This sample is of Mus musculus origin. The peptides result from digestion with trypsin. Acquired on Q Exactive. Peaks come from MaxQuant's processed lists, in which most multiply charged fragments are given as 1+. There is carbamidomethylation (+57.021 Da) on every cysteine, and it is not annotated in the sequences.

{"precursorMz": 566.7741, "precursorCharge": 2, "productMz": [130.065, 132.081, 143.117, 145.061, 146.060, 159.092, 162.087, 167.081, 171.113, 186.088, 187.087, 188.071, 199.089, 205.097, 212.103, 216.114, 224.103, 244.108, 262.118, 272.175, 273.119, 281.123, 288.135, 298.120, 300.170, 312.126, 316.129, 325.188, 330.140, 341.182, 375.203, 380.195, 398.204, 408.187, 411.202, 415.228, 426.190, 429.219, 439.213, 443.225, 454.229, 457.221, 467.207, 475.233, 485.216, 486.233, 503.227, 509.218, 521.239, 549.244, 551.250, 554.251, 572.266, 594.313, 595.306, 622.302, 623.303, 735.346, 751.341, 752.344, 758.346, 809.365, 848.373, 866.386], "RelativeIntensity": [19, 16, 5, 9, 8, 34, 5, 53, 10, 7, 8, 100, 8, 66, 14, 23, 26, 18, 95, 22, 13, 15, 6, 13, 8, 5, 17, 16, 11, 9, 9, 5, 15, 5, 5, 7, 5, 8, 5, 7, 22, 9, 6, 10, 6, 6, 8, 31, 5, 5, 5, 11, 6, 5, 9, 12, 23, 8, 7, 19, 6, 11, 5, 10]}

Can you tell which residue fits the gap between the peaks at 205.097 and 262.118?
The distance between the peaks is 57.021, which fits the residue mass of glycine (G), 57.021.

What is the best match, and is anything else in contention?
SGQGLEWIGW
ID confidence: near certain
Other contenders: none

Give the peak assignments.
145.061: b2
159.092: imm W
187.087: y1-H2O
205.097: y1
244.108: y2-H2O
262.118: y2
273.119: b3
330.140: b4
375.203: y3
415.228: a5
443.225: b5
486.233: int. GLEW
554.251: b6-H2O
572.266: b6
758.346: b7

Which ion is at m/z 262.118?
For m/z 262.118, the assignment is y2: the last 2 residues (GW), charge 1+.

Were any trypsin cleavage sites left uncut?
Zero.

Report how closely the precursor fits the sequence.
m/z calculated: 566.7747. Resulting error: -1.1 ppm.

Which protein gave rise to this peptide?
Igh protein (Igh, Q8VCX4), residues 60 to 69 (shared; other genes: 7).